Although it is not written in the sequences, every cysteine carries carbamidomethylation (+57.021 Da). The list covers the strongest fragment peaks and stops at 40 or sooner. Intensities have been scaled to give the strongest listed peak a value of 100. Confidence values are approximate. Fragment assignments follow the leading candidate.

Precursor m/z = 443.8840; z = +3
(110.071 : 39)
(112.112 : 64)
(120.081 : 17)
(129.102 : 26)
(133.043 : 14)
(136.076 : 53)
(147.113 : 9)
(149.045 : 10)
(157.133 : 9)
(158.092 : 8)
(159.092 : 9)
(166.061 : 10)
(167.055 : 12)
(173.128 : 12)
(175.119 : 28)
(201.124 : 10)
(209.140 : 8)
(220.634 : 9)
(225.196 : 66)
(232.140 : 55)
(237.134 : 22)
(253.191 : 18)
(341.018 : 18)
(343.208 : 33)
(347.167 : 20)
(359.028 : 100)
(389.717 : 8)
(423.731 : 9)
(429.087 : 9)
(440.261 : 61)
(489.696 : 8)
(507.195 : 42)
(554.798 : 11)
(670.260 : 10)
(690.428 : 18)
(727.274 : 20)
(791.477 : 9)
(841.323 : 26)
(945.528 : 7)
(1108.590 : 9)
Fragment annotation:
175.119 → y1 +R
232.140 → y2 +G
347.167 → y3 +D
507.195 → y4 +C
670.260 → y5 +Y
841.323 → y7 +NG
489.696 → y8(2+) +H
253.191 → b2 +(+26)-LI
158.092 → y1-NH3
112.112 → a1
225.196 → a2
209.140 → internal VH-CO
237.134 → internal VH
110.071 → immonium H
133.043 → immonium C(cam)
136.076 → immonium Y
Shortlist:
- (+26)-LIVHNGYCDGR, 0.85
- none of these, 0.15
Share of listed intensity explained: 52%
Bond coverage: 8 of 10
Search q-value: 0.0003
Taxon: Homo sapiens
Measured neutral mass: 1328.630 Da

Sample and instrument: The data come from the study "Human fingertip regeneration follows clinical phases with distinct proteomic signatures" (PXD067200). Sample organism: Homo sapiens. Recorded for this sample: material: wound fluid; clinical group: fingertip amputation wound; treatment: silicone finger cap. Protease: trypsin. Data were collected on Q Exactive HF.